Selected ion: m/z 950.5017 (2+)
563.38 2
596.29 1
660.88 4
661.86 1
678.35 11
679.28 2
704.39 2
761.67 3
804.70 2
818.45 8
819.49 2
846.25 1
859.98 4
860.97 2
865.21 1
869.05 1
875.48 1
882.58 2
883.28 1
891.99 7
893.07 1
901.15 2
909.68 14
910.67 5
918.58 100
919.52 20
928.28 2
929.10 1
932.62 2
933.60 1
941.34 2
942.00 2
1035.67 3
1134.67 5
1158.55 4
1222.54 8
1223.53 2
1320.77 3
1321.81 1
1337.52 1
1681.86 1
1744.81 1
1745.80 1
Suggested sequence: [+229.1629]-SFVDK[+229.1629]VGESNNM[+15.9949]V 99%
PTMs: a TMT 6/10/11-plex tag on the N-terminus, a TMT 6/10/11-plex tag on K5 and oxidation on M12; Molecular formula: C76[13C]8H136N18[15N]2O27S; Calculated mass: 1898.9814 Da; Share of listed intensity explained: 23%; Cleavages seen: 8 of 12; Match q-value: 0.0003; From protein: Vesicle transport protein GOT1B (Golt1b, Q9CR60); Location: 126-138; Observed mass: 1898.989 Da; Order not fixed by the main ion series: S1-V3, G7-E8, S9-N10
Peak labels: {"y9": 1222.54, "b3": 563.38, "b4": 678.35, "b5": 1035.67, "b6": 1134.67, "b8": 1320.77, "b10++": 761.67, "b11++": 818.45, "b12++": 891.99, "b4 isotope": 679.28, "y9 isotope": 1223.53, "b8 isotope": 1321.81}

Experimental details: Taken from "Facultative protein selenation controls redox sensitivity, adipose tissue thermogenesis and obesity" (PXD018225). Taxonomy: Mus musculus. Proteolysis was carried out with trypsin. Instrument used: LTQ Orbitrap Velos. Fragmentation used: CID. Fragments were measured at unit resolution, so match them within 0.5 m/z.